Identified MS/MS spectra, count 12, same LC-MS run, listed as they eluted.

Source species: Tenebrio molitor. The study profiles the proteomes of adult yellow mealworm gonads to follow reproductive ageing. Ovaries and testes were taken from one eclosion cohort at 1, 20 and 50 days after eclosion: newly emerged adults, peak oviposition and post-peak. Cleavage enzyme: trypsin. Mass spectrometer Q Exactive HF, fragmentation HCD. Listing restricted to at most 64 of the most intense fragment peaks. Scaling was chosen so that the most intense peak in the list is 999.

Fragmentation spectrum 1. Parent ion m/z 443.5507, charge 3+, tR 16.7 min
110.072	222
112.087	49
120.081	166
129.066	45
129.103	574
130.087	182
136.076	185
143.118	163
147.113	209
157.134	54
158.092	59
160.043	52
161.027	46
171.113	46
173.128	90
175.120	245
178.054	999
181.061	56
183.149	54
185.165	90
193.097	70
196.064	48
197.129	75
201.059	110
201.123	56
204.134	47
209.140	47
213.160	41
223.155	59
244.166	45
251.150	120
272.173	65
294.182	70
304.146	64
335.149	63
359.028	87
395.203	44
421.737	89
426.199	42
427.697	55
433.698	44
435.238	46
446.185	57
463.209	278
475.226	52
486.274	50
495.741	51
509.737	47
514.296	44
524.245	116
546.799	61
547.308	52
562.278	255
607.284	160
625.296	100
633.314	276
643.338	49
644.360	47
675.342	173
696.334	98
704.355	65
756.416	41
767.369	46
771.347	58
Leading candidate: HLSGETAAVQC[+57.0215]R
Confidence: 0.99
Next best: none close
Precursor error: -0.0 ppm
Bonds covered: 9 of 11
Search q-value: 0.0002
Fragment annotation: 110.072 is Imm-H, 112.087 is Imm-R-NH3, 158.092 is y1-NH3, 175.120 is y1, 223.155 is a2, 251.150 is b2, 304.146 is b6-H2O^2+, 335.149 is y2, 395.203 is b4, 446.185 is y3-NH3, 463.209 is y3, 524.245 is b5, 562.278 is y4, 607.284 is b6-H2O, 625.296 is b6, 633.314 is y5, 696.334 is b7, 704.355 is y6, 767.369 is b8

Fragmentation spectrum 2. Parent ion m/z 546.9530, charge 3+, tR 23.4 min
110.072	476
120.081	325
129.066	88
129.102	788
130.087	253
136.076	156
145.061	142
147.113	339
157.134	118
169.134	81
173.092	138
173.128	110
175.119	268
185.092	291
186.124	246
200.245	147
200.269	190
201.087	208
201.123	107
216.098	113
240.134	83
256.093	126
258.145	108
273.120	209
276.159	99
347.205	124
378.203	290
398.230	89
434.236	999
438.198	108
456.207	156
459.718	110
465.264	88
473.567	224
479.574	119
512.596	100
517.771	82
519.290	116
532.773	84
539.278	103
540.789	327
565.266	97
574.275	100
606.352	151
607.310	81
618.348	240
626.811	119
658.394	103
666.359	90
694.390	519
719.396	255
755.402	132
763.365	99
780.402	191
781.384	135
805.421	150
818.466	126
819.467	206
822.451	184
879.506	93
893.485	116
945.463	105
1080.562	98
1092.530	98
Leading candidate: KKDEQTSQFISATR
Confidence: 0.99
Next best: none close
Precursor error: -0.1 ppm
Bonds covered: 7 of 13
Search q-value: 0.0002
Fragment annotation: 120.081 is Imm-F, 129.102 is b2^2+, 175.119 is y1, 347.205 is y3, 434.236 is y4, 694.390 is y6, 805.421 is y7-NH3, 822.451 is y7, 945.463 is b8, 1092.530 is b9

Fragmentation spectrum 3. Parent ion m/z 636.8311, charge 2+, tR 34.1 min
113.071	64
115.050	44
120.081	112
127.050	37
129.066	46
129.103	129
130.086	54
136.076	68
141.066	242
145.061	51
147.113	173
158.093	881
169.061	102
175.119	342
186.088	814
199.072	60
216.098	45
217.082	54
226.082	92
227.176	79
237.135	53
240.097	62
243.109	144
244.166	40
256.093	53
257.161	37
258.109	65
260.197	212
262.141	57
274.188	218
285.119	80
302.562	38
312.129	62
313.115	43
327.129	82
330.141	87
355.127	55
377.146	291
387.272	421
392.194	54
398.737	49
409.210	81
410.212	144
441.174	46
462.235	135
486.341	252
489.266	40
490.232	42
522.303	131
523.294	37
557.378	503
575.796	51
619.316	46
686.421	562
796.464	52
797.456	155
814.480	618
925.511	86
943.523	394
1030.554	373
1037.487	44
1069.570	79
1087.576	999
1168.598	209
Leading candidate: NAGSEQEAVIVR
Confidence: 0.99
Next best: none close
Precursor error: +0.5 ppm
Bonds covered: 10 of 11
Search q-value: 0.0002
Fragment annotation: 127.050 is GS-H2O internal, 129.066 is AG internal, 145.061 is GS internal, 158.093 is a2, 169.061 is b2-NH3, 175.119 is y1, 186.088 is b2, 199.072 is SE-H2O internal, 216.098 is AGS internal, 217.082 is SE internal, 226.082 is b3-NH3, 240.097 is EQ-H2O internal, 243.109 is b3, 257.161 is y2-NH3, 258.109 is EQ internal, 274.188 is y2, 312.129 is b4-H2O, 313.115 is b4-NH3, 330.141 is b4, 387.272 is y3, 398.737 is y7-H2O^2+, 441.174 is b5-H2O, 486.341 is y4, 557.378 is y5, 686.421 is y6, 796.464 is y7-H2O, 797.456 is y7-NH3, 814.480 is y7, 925.511 is y8-H2O, 943.523 is y8, 1030.554 is y9, 1069.570 is y10-H2O, 1087.576 is y10

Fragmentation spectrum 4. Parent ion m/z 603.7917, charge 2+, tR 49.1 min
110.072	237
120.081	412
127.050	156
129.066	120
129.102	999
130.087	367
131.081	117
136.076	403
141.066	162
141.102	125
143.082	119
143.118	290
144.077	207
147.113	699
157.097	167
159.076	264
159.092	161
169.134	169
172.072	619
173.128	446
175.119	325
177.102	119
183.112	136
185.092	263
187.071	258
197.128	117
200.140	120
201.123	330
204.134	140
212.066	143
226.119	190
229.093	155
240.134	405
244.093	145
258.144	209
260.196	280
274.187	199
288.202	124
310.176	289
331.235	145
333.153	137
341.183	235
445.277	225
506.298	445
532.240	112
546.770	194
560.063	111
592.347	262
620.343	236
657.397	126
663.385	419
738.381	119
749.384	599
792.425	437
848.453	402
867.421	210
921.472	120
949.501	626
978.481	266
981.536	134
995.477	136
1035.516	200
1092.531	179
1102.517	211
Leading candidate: NGGGEEAFNALK
Confidence: 0.99
Next best: none close
Precursor error: +1.0 ppm
Bonds covered: 11 of 11
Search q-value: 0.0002
Fragment annotation: 120.081 is Imm-F, 129.102 is y1-H2O, 130.087 is y1-NH3, 144.077 is a2, 147.113 is y1, 172.072 is b2, 212.066 is b3-NH3, 229.093 is b3, 244.093 is GGE internal, 260.196 is y2, 331.235 is y3, 445.277 is y4, 546.770 is y11^2+, 592.347 is y5, 663.385 is y6, 792.425 is y7, 921.472 is y8, 978.481 is y9, 1035.516 is y10, 1092.531 is y11

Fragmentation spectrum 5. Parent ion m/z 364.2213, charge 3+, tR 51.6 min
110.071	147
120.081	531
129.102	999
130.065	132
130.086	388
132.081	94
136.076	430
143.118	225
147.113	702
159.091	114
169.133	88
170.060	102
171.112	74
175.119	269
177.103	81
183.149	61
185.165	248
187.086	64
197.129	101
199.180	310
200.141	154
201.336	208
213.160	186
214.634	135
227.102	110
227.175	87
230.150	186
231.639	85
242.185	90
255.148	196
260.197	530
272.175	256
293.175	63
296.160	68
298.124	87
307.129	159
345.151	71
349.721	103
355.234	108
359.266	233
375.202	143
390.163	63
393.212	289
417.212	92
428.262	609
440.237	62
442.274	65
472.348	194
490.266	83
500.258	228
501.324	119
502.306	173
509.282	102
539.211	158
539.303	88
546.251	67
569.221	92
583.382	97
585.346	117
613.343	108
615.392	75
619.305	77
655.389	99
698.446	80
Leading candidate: TKYPELVLK
Confidence: 0.99
Next best: none close
Precursor error: -1.2 ppm
Bonds covered: 7 of 8
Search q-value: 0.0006
Fragment annotation: 129.102 is y1-H2O, 130.086 is y1-NH3, 136.076 is Imm-Y, 147.113 is y1, 230.150 is b2, 242.185 is y2-H2O, 260.197 is y2, 349.721 is y6^2+, 359.266 is y3, 375.202 is b3-H2O, 390.163 is YPE internal, 393.212 is b3, 472.348 is y4, 490.266 is b4, 583.382 is y5-H2O, 619.305 is b5, 698.446 is y6

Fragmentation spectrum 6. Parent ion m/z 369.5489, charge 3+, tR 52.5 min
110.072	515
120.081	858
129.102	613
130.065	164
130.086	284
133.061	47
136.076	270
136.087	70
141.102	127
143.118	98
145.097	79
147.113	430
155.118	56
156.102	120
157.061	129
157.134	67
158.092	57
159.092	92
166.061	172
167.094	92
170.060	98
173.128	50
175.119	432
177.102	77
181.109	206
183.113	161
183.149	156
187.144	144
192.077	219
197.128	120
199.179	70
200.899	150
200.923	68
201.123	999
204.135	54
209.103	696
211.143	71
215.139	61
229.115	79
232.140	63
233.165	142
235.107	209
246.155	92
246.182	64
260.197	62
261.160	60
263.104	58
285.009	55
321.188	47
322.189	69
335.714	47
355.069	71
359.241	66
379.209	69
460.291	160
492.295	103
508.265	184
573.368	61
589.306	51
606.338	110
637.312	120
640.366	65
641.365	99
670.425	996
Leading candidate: DIAHPITLAR
Confidence: 0.99
Next best: none close
Precursor error: +0.4 ppm
Bonds covered: 7 of 9
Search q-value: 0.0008
Fragment annotation: 110.072 is Imm-H, 158.092 is y1-NH3, 175.119 is y1, 201.123 is a2, 229.115 is b2, 246.155 is y2, 322.189 is IAH internal, 335.714 is y6^2+, 359.241 is y3, 460.291 is y4, 573.368 is y5, 670.425 is y6

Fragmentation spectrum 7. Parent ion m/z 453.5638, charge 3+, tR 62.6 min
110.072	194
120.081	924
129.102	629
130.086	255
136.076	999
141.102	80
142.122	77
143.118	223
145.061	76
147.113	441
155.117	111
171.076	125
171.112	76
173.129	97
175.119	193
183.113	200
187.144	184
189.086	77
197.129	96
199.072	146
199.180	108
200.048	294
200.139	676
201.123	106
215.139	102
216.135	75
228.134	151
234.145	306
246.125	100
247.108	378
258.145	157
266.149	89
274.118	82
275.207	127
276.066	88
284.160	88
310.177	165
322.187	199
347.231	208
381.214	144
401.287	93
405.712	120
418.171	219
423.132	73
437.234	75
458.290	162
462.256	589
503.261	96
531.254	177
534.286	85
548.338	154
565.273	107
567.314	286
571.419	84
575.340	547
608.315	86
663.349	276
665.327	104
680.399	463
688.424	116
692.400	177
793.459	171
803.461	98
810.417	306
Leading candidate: QYSGLFDC[+57.0215]IKK
Confidence: 0.99
Next best: none close
Precursor error: -0.3 ppm
Bonds covered: 6 of 10
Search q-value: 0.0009
Fragment annotation: 120.081 is Imm-F, 129.102 is y1-H2O, 130.086 is y1-NH3, 136.076 is Imm-Y, 147.113 is y1, 258.145 is SGL internal, 266.149 is y4-NH3^2+, 274.118 is b2-H2O, 275.207 is y2, 405.712 is y6^2+, 418.171 is b4-H2O, 423.132 is FDC[+57.0215] internal, 462.256 is y7^2+, 531.254 is b5-H2O, 534.286 is y9^2+, 663.349 is y5, 810.417 is y6

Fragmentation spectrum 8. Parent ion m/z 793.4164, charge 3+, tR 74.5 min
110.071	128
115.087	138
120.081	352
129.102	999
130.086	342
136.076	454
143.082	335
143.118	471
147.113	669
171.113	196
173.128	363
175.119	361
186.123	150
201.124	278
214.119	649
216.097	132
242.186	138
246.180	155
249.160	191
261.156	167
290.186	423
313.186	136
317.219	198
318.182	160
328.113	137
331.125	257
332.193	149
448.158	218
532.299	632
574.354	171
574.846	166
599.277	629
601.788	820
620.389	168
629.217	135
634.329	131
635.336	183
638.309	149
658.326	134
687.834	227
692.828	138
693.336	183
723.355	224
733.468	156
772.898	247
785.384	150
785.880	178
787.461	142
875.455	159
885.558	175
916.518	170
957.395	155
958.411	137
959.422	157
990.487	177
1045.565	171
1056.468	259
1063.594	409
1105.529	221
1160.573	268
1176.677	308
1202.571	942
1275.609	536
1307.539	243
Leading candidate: LKQHLLSQDLPDDWDKEAVK
Confidence: 0.99
Next best: none close
Precursor error: -0.2 ppm
Bonds covered: 12 of 19
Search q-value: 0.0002
Fragment annotation: 110.071 is Imm-H, 129.102 is y1-H2O, 130.086 is y1-NH3, 147.113 is y1, 242.186 is b2, 246.180 is y2, 317.219 is y3, 328.113 is PDD internal, 331.125 is SQD internal, 532.299 is b9^2+, 574.354 is y5, 601.788 is y10^2+, 620.389 is b5, 629.217 is PDDWD internal, 658.326 is y11^2+, 733.468 is b6, 875.455 is y7, 990.487 is y8, 1045.565 is b9-H2O, 1063.594 is b9, 1105.529 is y9, 1176.677 is b10, 1202.571 is y10

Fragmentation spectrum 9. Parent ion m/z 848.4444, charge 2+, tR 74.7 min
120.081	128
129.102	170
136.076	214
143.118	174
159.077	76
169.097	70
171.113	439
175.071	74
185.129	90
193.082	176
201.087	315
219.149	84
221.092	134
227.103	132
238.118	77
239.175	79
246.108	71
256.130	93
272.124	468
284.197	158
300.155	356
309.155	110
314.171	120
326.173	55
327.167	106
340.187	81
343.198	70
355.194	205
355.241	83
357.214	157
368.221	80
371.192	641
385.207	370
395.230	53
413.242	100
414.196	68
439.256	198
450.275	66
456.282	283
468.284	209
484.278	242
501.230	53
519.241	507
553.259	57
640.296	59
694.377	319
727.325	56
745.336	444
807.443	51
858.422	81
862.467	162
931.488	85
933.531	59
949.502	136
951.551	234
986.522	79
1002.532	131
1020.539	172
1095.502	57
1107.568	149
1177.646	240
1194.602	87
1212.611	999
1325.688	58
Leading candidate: VAEALPEKLPEPASASS
Confidence: 0.99
Next best: none close
Precursor error: +0.9 ppm
Bonds covered: 9 of 16
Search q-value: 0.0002
Fragment annotation: 143.118 is a2, 159.077 is AS internal, 169.097 is PA internal, 171.113 is b2, 175.071 is y2-H2O, 185.129 is AL internal, 193.082 is y2, 201.087 is AE internal, 227.103 is PE internal, 238.118 is PAS-H2O internal, 246.108 is y3-H2O, 256.130 is PAS internal, 272.124 is AEA internal, 300.155 is b3, 314.171 is EAL internal, 327.167 is PASA internal, 340.187 is LPE internal, 343.198 is a4, 371.192 is b4, 385.207 is AEAL internal, 414.196 is PASAS internal, 456.282 is a5, 468.284 is LPEK internal, 484.278 is b5, 501.230 is y6-H2O, 519.241 is y6, 553.259 is PEPASA internal, 694.377 is PEKLPE internal, 727.325 is y8-H2O, 745.336 is y8, 858.422 is y9, 951.551 is b9, 986.522 is y10, 1177.646 is b11, 1194.602 is y12-H2O, 1212.611 is y12, 1325.688 is y13

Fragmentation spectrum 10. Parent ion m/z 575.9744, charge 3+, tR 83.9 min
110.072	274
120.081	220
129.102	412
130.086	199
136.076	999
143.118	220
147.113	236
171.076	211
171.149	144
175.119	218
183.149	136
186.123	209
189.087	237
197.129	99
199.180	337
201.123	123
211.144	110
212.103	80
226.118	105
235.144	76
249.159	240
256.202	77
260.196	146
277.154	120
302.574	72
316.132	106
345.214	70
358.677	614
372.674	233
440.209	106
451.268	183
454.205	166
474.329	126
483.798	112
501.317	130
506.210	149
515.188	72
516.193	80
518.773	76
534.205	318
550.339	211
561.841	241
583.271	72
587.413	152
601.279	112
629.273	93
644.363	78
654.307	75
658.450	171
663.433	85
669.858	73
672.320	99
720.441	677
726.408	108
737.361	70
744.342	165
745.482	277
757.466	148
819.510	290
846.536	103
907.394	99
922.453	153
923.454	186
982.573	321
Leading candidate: DSHGHPLYVGLVYIR
Confidence: 0.99
Next best: none close
Precursor error: +0.9 ppm
Bonds covered: 8 of 14
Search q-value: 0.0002
Fragment annotation: 110.072 is Imm-H, 136.076 is Imm-Y, 175.119 is y1, 316.132 is b6^2+, 372.674 is b7^2+, 451.268 is y3, 454.205 is b8^2+, 506.210 is a5, 516.193 is b5-H2O, 534.205 is b5, 550.339 is y4, 720.441 is y6, 744.342 is b7, 819.510 is y7, 982.573 is y8

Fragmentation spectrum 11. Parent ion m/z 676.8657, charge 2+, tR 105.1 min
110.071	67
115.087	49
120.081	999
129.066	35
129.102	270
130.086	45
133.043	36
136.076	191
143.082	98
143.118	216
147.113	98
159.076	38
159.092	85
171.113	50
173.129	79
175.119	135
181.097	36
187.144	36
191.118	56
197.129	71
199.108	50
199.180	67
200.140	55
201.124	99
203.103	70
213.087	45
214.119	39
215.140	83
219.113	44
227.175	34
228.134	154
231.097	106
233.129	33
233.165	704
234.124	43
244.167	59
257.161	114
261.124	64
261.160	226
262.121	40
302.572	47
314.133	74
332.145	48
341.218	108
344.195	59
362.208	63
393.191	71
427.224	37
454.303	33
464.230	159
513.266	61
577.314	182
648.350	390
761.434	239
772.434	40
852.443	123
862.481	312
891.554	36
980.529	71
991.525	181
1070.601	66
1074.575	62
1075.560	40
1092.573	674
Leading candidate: FITETLALAMSR
Confidence: 0.99
Next best: none close
Precursor error: -0.1 ppm
Bonds covered: 9 of 11
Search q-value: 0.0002
Fragment annotation: 120.081 is Imm-F, 175.119 is y1, 187.144 is IT-CO internal, 197.129 is IT-H2O internal, 203.103 is TE-CO internal, 213.087 is TE-H2O internal, 215.140 is IT internal, 231.097 is TE internal, 233.165 is a2, 261.160 is b2, 314.133 is TET-H2O internal, 332.145 is TET internal, 344.195 is b3-H2O, 362.208 is b3, 393.191 is y3, 464.230 is y4, 577.314 is y5, 648.350 is y6, 761.434 is y7, 862.481 is y8, 991.525 is y9, 1092.573 is y10

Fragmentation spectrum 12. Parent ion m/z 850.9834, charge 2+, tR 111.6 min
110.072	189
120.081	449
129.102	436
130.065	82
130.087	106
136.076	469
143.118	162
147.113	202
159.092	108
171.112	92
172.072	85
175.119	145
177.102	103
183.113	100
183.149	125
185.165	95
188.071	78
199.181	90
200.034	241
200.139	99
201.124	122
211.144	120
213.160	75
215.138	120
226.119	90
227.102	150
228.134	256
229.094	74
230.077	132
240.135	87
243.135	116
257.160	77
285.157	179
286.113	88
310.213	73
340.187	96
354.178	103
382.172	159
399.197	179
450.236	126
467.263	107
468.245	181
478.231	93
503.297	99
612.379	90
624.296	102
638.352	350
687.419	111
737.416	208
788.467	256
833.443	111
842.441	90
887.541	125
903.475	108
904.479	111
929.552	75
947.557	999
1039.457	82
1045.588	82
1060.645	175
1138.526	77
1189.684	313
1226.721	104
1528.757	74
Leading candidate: LNNGIEIPIVGLGTYK
Confidence: 0.98
Next best: none close
Precursor error: +0.8 ppm
Bonds covered: 9 of 15
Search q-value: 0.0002
Fragment annotation: 129.102 is y1-H2O, 130.087 is y1-NH3, 136.076 is Imm-Y, 143.118 is GI-CO internal, 147.113 is y1, 171.112 is GI internal, 172.072 is NG internal, 183.149 is IP-CO internal, 185.165 is IV-CO internal, 200.139 is a2, 211.144 is IP internal, 213.160 is IV internal, 215.138 is IE-CO internal, 228.134 is b2, 229.094 is NN internal, 243.135 is IE internal, 285.157 is NGI internal, 286.113 is NNG internal, 310.213 is PIV internal, 340.187 is EIP internal, 382.172 is b4-NH3, 399.197 is b4, 450.236 is y4-H2O, 468.245 is y4, 624.296 is b6-NH3, 638.352 is y6, 737.416 is y7, 929.552 is y9-H2O, 947.557 is y9, 1060.645 is y10, 1189.684 is y11